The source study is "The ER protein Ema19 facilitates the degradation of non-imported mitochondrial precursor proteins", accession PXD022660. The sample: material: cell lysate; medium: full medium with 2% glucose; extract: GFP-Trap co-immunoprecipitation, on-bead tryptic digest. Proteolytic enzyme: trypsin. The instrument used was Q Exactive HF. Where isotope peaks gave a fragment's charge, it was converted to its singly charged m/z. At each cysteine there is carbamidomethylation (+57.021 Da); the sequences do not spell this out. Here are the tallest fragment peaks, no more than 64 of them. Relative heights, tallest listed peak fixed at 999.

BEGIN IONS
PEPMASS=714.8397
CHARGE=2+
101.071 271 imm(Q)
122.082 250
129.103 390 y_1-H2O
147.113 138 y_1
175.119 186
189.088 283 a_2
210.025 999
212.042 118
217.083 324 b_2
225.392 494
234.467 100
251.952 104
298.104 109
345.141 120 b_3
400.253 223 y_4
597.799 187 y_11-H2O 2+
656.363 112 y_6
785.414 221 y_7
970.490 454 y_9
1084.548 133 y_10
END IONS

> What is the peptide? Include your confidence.
1) SEQNGQEQQGPVK: confident

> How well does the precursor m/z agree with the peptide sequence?
The m/z calculates to 714.8393, so the error is +0.5 ppm.

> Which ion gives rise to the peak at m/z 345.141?
For m/z 345.141, the assignment is b_3: the first 3 residues (SEQ), charge 1+.

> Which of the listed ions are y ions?
y1, y4, y6, y7, y9 and y10.